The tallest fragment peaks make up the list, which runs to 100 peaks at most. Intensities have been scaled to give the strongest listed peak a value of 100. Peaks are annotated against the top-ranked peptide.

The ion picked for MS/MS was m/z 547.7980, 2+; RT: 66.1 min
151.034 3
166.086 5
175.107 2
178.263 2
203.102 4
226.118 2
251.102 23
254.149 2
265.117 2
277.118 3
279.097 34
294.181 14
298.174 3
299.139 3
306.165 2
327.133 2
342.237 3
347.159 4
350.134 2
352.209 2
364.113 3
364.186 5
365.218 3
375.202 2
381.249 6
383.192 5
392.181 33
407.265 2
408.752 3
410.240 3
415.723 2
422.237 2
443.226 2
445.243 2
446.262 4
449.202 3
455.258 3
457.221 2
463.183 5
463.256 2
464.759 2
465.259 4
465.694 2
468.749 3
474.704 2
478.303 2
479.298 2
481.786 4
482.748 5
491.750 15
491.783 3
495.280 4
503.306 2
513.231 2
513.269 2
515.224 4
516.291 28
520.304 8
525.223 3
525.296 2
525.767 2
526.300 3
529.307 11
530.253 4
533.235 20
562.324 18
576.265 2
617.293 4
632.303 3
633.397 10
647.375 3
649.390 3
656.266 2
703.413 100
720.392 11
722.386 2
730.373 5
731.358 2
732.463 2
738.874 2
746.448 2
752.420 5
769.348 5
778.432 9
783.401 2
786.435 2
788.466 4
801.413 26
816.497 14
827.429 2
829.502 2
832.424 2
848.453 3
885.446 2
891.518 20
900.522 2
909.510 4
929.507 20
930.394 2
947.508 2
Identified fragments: y1 +F = 166.086; y2 +K = 294.181; y3 +A = 365.218; y4 +L = 478.303; y6 +PQ = 703.413; y6^2+ = 352.209; y7 +I = 816.497; y7^2+ = 408.752; b2 +DY = 279.097; b3 +I = 392.181; b5 +PQ = 617.293; b6 +L = 730.373; b7 +A = 801.413; b8 +K = 929.507; b8^2+ = 465.259; b7-18 = 783.401; a2 = 251.102; a3 = 364.186; internal PQ = 226.118; internal PQLA = 410.240
ID: DYIPQLAKF (secure, 99%)
Monoisotopic mass: 1093.5808 Da | Mass error: +0.6 ppm | Share of listed intensity explained: 48% | Bonds covered: 6 of 8 | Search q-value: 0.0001 | Protein match: Glutaminase kidney isoform, mitochondrial (GLS, O94925) | Residues: 248-256 | Taxon: Homo sapiens | Measured neutral mass: 1093.581 Da | Residues the ladder does not order: D1-Y2, P4-Q5

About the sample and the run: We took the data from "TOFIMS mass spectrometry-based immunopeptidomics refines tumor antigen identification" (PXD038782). Sample organism: Homo sapiens. Experimental condition: extract: HLA ligand immunoaffinity purification; method: Orbitrap Fusion Lumos DDA. Measurement was carried out with no protease digestion. Which fragmentation method? CID.